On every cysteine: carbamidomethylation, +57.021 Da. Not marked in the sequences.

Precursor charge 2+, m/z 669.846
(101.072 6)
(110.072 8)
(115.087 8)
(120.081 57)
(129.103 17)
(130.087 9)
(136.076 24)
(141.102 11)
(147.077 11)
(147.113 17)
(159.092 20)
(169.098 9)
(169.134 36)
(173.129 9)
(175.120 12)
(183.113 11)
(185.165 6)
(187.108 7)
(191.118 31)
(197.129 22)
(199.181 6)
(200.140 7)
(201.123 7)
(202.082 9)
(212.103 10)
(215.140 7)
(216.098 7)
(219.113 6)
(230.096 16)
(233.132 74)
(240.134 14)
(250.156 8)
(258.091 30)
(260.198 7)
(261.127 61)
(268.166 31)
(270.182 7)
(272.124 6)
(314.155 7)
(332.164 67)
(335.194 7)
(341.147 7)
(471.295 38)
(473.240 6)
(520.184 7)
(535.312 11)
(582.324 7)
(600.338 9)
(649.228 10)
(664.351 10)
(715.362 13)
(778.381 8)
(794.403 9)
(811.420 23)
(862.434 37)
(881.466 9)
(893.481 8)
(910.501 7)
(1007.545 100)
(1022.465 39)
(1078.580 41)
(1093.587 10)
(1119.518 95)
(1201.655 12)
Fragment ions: 147.113 is y(1) +K, 335.194 is y(3) +ST, 535.312 is y(5) +SL, 664.351 is y(6) +E, 811.420 is y(7) +F, 1007.545 is y(9) +PV, 1078.580 is y(10) +A, 261.127 is b(2) +M(+15.99)I, 332.164 is b(3) +A, 129.103 is y(1)-H2O, 130.087 is y(1)-NH3, 794.403 is y(7)-NH3, 197.129 is b(2)-CH4SO, 268.166 is b(3)-CH4SO, 314.155 is b(3)-H2O, 233.132 is a(2), 141.102 is int(AP-CO), 169.098 is int(AP), 173.129 is int(SL-CO), 183.113 is int(SL-H2O), 201.123 is int(SL), 473.240 is int(PVFE), 120.081 is F immonium
Assignment: M(+15.99)IAPVFESLSTK
Assignment confidence: 90%
Alternatives: none in contention
Chemical formula: C60H99N13O19S; Matched intensity: 50%; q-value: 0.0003; Taxon: Sordaria macrospora

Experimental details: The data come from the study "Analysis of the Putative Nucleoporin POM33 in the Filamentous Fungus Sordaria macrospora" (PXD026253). This one is from Sordaria macrospora. Sample details: material: mycelium; medium: biomalt maize medium (BMM), liquid; time: 3 days growth; extract: anti-TagRFP-T pulldown, in-gel tryptic digest. Proteins were digested with trypsin. The peptides were measured on Q Exactive HF. Fragment peaks have been charge-reduced to 1+ wherever their charge could be determined.